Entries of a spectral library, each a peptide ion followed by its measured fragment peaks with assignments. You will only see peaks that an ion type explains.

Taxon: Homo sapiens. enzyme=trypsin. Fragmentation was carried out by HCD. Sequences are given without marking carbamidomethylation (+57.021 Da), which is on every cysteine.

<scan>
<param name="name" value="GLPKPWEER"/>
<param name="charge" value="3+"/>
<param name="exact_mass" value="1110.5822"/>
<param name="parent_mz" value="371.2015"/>
<mz_values>102.06 143.12 158.09 171.11 175.12 304.16 314.50 358.67 413.18 413.71 422.72 433.21 619.28 699.31 716.34</mz_values>
<intensity_values>4 71 3 12 17 11 14 21 2 3 8 7 10 3 100</intensity_values>
<ann>"immonium E" "a2" "y1-NH3" "b2" "y1" "y2" "y7(3+)" "y5(2+)" "int(PWE)" "y6-H2O(2+)" "y6(2+)" "y3" "y4" "y5-NH3" "y5"</ann>
</scan>
Confidence in the match: 0.99